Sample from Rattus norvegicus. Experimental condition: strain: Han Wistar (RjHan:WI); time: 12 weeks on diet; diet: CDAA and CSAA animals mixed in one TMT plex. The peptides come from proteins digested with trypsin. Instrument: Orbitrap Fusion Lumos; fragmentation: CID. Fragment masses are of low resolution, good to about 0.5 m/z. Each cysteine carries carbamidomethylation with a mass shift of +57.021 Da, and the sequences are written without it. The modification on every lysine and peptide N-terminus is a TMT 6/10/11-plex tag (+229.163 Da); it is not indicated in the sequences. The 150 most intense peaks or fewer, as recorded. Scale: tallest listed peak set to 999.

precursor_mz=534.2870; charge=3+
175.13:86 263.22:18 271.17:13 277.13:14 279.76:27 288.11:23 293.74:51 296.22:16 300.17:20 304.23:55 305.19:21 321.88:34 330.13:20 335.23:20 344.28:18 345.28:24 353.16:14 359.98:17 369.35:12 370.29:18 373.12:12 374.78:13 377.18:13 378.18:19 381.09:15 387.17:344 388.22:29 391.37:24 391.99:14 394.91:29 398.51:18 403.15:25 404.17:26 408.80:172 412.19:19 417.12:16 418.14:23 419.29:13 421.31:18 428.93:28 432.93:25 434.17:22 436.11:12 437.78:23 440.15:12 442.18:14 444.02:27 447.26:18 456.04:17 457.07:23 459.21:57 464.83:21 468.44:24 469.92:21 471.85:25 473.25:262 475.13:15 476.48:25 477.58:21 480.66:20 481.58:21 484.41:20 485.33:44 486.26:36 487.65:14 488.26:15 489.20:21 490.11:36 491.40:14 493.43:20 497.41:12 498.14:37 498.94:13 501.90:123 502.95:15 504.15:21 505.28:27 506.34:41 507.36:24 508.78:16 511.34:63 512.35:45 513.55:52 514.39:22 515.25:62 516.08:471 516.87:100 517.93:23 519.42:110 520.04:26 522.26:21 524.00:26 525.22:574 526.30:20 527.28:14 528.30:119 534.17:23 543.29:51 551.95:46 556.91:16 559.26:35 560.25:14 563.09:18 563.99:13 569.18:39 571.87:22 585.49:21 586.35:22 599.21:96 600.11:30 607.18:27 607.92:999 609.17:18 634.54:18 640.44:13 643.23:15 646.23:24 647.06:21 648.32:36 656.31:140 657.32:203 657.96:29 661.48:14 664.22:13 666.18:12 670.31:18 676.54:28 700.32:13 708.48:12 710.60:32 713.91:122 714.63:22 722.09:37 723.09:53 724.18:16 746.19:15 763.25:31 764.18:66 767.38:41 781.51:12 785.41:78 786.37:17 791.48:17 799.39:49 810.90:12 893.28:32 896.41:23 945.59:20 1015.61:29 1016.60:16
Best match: RAETEEGPDVLR (0.98)
Mods: only the fixed ones; Precursor mass error: -1.7 ppm; Share of listed intensity explained: 40%; Bond coverage: 7 of 11; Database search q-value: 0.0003; Peptide ends: one end was not made by the enzyme; Order taken from the database: R1-E3, T4-E5, P8-D9
Marked peaks: 607.92 [b9^2] | 387.17 [y3] | 473.25 [b6^2] | 657.32 [b10^2] | 408.80 [b5^2] | 656.31 [y6] | 501.90 [b7^2] | 713.91 [b11^2] | 528.30 [prec-H2O^3] | 599.21 [y5] | 175.13 [y1] | 785.41 [y7] | 600.11 [y5+i] | 388.22 [y3+i] | 288.11 [y2] | 586.35 [b3] | 786.37 [y7+i]